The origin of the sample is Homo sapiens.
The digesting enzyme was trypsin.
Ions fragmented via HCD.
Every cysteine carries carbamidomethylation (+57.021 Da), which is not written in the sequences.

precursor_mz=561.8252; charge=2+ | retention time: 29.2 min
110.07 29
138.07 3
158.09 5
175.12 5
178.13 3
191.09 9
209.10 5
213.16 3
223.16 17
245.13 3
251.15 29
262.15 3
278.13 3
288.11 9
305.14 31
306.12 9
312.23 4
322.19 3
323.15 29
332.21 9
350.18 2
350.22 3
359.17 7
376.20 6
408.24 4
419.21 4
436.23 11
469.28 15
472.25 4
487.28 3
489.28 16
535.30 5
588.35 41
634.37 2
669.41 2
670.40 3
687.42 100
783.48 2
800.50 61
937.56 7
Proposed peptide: NAHLVVINSR (0.99)
Calculated mass: 1121.6305 Da | Precursor mass error: +4.7 ppm | Bond coverage: 8 of 9 | Observed mass: 1121.636 Da
Marked peaks: 687.42 y6+; 800.50 y7+; 588.35 y5+; 305.14 b3-H2O+; 251.15 internal-HL; 110.07 imm. H; 323.15 b3+; 223.16 internal-HL-CO; 489.28 y4+; 469.28 y8++; 436.23 b4+; 937.56 y8+; 359.17 y3-NH3+; 376.20 y3+; 175.12 y1+; 535.30 b5+; 209.10 internal-AH; 158.09 a2+; 419.21 b4-NH3+; 408.24 a4+; 472.25 y4-NH3+; 312.23 internal-LVV; 350.22 internal-HLV; 213.16 internal-LV; 245.13 y2-NH3+; 670.40 y6-NH3+; 322.19 internal-AHL; 262.15 y2+; 783.48 y7-NH3+; 634.37 b6+; 669.41 y6-H2O+